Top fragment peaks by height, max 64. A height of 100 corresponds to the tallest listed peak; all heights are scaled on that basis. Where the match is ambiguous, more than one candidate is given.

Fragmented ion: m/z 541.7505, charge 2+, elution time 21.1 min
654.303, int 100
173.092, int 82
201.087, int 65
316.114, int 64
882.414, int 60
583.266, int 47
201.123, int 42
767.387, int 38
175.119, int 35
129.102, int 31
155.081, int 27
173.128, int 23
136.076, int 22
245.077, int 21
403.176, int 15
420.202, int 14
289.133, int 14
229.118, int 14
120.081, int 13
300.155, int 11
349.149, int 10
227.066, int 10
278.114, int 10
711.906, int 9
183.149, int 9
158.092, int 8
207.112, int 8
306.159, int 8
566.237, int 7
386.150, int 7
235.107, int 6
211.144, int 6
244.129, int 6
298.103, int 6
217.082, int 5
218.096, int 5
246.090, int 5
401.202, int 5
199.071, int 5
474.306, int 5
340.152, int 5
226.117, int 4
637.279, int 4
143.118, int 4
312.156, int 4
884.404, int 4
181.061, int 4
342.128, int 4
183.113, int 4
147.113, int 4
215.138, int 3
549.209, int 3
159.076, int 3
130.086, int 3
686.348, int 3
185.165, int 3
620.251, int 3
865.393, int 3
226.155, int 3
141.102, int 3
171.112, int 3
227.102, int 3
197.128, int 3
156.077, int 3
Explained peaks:
y1: 175.119
y2: 306.159
y3: 420.202
y4: 583.266
y5: 654.303
y6: 767.387
y7: 882.414
b2: 201.087
b3: 316.114
y1-NH3: 158.092
y2-NH3: 289.133
y3-NH3: 403.176
y4-NH3: 566.237
y5-NH3: 637.279
y7-NH3: 865.393
b3-H2O: 298.103
a2: 173.092
DI-CO internal: 201.123
AY-CO internal: 207.112
ED-CO internal: 217.082
NM-CO internal: 218.096
ED-H2O internal: 227.066
DI internal: 229.118
AY internal: 235.107
ED internal: 245.077
NM internal: 246.090
YN internal: 278.114
DIA internal: 300.155
AYN internal: 349.149
Y immonium: 136.076
Candidate: AEDIAYNMR [confident]
Elemental formula: C45H71N13O16S | Theoretical neutral mass: 1081.4862 Da | Mass error: +0.2 ppm | Matched intensity: 77% | Cleavages seen: 7 of 8 | Order not fixed by the main ion series: A1-E2

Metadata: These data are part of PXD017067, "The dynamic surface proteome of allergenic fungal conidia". Protease used: trypsin. Mass spectrometer: Q Exactive.